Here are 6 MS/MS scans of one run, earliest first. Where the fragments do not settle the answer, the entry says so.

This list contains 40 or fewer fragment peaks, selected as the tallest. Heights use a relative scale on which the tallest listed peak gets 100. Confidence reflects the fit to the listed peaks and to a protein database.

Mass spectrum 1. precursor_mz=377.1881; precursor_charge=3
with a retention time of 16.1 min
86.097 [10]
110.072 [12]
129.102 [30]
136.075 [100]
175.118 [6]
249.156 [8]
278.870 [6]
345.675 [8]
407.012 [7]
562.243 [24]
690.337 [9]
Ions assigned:
ion	m/z
y1 +R	175.118
y4 +EEE	562.243
y5 +K	690.337
y5 2+	345.675
imm. L/I	86.097
imm. Y	136.075
Proposed peptide: YYLKEEER (prob. 75%)

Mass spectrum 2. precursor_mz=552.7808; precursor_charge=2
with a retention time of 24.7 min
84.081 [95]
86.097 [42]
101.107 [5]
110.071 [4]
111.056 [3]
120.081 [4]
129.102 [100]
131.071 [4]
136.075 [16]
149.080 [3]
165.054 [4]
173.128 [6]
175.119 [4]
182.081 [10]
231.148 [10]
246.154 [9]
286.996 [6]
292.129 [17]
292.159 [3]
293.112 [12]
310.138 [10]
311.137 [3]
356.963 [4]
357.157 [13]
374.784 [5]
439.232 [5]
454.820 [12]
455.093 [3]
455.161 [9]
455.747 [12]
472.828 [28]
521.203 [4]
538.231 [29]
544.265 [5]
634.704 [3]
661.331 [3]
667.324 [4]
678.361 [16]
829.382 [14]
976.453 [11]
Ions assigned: nothing assigned
Proposed peptide: no reliable match

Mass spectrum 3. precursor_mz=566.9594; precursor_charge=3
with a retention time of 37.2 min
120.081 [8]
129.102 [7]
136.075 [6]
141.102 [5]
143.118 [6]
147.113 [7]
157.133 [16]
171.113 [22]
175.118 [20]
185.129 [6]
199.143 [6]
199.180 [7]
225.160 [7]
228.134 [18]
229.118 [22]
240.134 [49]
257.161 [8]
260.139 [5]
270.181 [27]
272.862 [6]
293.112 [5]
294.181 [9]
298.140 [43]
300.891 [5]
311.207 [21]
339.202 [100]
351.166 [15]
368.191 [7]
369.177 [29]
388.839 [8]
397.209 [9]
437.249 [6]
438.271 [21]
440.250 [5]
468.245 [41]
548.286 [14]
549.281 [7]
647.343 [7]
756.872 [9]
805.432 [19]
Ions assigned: nothing assigned
Proposed peptide: unassigned

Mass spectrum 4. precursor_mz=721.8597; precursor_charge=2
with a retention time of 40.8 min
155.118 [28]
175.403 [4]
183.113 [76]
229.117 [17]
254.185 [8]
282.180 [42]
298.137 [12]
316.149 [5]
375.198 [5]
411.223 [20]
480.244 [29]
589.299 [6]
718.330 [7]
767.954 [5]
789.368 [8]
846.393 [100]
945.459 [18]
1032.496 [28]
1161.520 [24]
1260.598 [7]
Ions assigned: nothing assigned
Proposed peptide: none found

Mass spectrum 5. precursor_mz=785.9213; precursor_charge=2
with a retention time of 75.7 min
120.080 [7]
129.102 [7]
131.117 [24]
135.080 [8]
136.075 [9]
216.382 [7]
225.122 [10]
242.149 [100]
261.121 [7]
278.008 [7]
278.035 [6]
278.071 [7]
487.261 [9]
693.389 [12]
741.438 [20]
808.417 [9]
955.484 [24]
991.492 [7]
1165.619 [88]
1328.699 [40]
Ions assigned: nothing assigned
Proposed peptide: unknown

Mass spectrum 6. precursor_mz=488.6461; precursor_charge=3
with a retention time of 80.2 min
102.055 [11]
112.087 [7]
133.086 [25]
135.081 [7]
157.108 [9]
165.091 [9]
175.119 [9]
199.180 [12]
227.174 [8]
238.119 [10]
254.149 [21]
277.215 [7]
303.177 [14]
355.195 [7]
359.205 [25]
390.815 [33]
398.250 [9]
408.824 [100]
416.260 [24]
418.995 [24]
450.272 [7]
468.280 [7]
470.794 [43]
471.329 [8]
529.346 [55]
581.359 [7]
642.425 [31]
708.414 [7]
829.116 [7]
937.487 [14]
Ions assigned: nothing assigned
Proposed peptide: no confident match

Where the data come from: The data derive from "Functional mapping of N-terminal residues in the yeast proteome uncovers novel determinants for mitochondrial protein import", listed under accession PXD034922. Source organism: Saccharomyces cerevisiae. Sample conditions: strain: BY4741; material: cells; genotype: NAT3-protein A tagged; treatment: bait Nat3p (NatB); extract: IgG affinity purification of translating ribosomes (sel-TRAP). Digestion of the proteins employed trypsin. The instrument was Q Exactive, and the fragmentation method was HCD.